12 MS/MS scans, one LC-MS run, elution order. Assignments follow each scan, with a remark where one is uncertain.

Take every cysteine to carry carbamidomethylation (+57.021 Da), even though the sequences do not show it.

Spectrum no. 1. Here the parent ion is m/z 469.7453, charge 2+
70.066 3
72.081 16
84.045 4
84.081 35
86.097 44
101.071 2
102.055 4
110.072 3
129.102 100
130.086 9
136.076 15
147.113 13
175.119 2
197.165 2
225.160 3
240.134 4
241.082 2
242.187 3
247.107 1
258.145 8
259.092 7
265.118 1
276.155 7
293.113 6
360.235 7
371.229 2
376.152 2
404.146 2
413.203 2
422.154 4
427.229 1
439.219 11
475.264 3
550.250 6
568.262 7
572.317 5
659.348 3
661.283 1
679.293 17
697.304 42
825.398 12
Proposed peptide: LKEEYEK
Reliability: 90%
Peak identities: 84.045 (imm. E-H2O), 84.081 (imm. K-NH3), 86.097 (imm. L/I), 102.055 (imm. E), 129.102 (y1-H2O), 130.086 (y1-NH3), 136.076 (imm. Y), 147.113 (y1), 225.160 (b2-NH3), 241.082 (int EE-H2O), 242.187 (b2), 258.145 (y2-H2O), 259.092 (int EE), 265.118 (int EY-CO), 276.155 (y2), 293.113 (int EY), 371.229 (b3), 404.146 (int EEY-H2O), 413.203 (y6^2), 422.154 (int EEY), 439.219 (y3), 550.250 (y4-H2O), 568.262 (y4), 679.293 (y5-H2O), 697.304 (y5), 825.398 (y6)

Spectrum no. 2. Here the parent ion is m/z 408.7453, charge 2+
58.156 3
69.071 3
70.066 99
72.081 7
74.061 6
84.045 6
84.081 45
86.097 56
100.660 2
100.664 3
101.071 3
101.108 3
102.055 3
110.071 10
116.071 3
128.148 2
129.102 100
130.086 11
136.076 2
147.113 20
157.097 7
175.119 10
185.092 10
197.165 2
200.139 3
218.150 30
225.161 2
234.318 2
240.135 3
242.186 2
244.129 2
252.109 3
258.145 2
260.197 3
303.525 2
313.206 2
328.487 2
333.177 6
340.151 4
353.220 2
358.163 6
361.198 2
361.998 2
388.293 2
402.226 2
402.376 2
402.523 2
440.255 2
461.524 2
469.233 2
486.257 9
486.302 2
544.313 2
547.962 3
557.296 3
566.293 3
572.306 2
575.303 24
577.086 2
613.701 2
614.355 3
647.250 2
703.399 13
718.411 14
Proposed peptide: IKELDAK
Reliability: 80%
Competing matches: something unlisted [20%]
Peak identities: 84.045 (imm. E-H2O), 84.081 (imm. K-NH3), 86.097 (imm. L/I), 101.108 (imm. K), 102.055 (imm. E), 129.102 (y1-H2O), 130.086 (y1-NH3), 147.113 (y1), 200.139 (y2-H2O), 218.150 (y2), 225.161 (b2-NH3), 242.186 (b2), 333.177 (y3), 340.151 (int ELD-H2O), 353.220 (b3-H2O), 358.163 (int ELD), 486.257 (int KELD), 557.296 (y5-H2O), 575.303 (y5), 703.399 (y6)

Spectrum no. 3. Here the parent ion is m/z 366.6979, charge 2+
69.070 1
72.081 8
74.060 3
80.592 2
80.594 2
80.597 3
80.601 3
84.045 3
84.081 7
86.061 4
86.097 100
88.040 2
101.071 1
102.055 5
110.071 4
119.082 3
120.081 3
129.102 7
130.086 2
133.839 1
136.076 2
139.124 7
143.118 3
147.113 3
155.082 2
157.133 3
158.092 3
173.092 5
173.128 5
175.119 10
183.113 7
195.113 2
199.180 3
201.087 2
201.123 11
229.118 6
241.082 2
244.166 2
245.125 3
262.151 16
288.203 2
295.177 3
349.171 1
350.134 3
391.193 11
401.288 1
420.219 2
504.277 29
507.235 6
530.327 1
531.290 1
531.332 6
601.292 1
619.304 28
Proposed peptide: unidentified

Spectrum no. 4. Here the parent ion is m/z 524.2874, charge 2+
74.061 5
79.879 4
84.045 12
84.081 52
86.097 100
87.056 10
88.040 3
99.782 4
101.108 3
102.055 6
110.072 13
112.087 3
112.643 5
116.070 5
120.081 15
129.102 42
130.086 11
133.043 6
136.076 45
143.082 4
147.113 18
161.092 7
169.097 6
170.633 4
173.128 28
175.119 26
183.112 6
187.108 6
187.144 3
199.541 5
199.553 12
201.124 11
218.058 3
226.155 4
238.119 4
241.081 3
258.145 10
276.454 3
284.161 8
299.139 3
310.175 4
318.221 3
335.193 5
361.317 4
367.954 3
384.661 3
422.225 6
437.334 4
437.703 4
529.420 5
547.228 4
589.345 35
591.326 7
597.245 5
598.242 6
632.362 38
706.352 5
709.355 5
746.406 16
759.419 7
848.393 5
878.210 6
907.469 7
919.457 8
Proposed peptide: STINPISSTK
Reliability: 85%
Competing matches: something unlisted [15%]
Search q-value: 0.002
Peak identities: 74.061 (imm. T), 84.081 (imm. K-NH3), 86.097 (imm. L/I), 87.056 (imm. N), 101.108 (imm. K), 129.102 (y1-H2O), 130.086 (y1-NH3), 147.113 (y1), 161.092 (a2), 284.161 (b3-H2O), 335.193 (y3), 422.225 (y4), 632.362 (y6), 746.406 (y7)

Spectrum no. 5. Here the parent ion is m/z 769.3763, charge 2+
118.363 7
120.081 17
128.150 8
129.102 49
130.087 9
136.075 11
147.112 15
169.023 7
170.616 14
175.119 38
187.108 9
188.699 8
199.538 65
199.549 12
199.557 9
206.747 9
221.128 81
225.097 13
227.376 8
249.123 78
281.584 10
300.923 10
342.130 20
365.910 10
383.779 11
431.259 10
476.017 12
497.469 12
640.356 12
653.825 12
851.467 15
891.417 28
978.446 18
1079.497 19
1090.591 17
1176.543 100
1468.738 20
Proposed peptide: TFLPTSNSVSNNEK
Reliability: 90%
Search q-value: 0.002
Peak identities: 120.081 (imm. F), 129.102 (y1-H2O), 130.087 (y1-NH3), 147.112 (y1), 187.108 (int SV), 221.128 (a2), 249.123 (b2), 891.417 (y8), 978.446 (y9), 1079.497 (y10), 1176.543 (y11)

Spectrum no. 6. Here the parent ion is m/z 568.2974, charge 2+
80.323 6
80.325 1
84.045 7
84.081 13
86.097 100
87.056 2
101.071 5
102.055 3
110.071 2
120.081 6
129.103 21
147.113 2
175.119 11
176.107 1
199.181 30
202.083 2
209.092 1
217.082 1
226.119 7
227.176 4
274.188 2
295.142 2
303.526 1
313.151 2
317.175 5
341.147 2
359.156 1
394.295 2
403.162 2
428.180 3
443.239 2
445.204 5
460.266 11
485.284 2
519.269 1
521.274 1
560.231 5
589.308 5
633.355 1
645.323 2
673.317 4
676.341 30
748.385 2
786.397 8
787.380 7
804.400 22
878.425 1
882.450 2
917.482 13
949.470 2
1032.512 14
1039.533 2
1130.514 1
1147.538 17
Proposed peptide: MTVKTDERR
Reliability: 50%
Competing matches: something unlisted [50%]
Peak identities: 84.045 (imm. E-H2O), 84.081 (imm. K-NH3), 102.055 (imm. E), 175.119 (y1), 443.239 (b4-NH3), 460.266 (b4), 676.341 (b6), 787.380 (b7-H2O)
Probably mixed in: IISNKDDIQSEWVR/3 at m/z 568.30, with 227.176 (b2), 274.188 (y2), 589.308 (y4), 786.397 (b7), 804.400 (y6), 917.482 (y7), 1032.512 (y8), 1147.538 (y9)

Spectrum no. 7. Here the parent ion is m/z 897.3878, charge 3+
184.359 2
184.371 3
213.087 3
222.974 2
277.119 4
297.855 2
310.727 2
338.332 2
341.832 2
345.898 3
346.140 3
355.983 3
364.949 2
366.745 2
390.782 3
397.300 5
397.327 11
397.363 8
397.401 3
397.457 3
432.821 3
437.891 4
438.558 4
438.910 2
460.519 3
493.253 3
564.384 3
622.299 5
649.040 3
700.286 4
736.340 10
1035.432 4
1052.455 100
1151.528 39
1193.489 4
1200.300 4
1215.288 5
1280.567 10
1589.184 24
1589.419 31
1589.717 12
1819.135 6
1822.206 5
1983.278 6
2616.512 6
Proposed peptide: no peptide assigned

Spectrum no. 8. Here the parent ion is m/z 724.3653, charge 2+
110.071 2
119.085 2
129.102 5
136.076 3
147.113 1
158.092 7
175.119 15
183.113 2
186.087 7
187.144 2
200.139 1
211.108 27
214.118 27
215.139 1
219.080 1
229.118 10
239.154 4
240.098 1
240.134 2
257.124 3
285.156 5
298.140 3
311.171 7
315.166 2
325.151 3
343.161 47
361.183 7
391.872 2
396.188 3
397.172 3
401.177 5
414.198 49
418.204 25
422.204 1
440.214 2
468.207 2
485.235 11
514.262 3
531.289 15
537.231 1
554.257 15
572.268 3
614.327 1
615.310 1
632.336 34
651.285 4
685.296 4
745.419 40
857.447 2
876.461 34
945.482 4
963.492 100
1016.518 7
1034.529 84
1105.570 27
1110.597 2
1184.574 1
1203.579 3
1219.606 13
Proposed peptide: no reliable match

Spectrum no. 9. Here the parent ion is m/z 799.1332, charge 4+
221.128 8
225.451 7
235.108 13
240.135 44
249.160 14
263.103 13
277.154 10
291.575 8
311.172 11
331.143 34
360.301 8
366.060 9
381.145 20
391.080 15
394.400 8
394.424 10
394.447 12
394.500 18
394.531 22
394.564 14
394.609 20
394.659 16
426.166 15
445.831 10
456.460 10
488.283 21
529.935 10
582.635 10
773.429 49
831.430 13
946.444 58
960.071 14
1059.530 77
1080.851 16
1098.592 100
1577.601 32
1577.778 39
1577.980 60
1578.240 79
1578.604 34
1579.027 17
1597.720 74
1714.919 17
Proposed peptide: LGCAPNSSFGDIMEHGFFKPIDWVALER
Reliability: 60%
Competing matches: something unlisted [40%]
Peak identities: 331.143 (b3), 488.283 (y4), 773.429 (y6), 1098.592 (y9), 1714.919 (y14)

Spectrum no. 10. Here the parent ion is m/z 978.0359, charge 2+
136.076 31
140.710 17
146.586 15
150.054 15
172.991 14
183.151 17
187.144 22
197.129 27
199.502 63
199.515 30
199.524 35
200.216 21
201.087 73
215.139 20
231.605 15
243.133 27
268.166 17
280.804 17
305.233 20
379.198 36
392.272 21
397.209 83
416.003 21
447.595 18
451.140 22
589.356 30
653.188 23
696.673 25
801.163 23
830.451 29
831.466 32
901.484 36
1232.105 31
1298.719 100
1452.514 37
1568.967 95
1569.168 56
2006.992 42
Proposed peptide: EALTIEPEQILEDITLK
Reliability: 65%
Competing matches: something unlisted [35%]
Peak identities: 201.087 (b2), 397.209 (b4-H2O), 589.356 (y5), 831.466 (y7), 1298.719 (y11)

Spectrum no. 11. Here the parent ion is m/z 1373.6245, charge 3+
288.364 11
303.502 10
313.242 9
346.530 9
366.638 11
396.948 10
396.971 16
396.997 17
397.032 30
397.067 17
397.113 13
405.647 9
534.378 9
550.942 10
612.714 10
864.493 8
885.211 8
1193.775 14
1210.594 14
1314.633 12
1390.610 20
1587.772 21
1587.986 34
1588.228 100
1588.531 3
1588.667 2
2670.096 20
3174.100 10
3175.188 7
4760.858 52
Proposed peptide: no reliable match

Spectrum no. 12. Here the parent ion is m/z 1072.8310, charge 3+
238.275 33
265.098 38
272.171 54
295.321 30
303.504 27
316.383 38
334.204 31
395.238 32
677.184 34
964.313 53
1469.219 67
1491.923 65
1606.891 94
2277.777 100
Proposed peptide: no reliable match

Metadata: This one is from Schistosoma mansoni. Experimental condition: material: esophageal fragment; time: adult, 45 days after mouse infection. Proteins were digested with trypsin.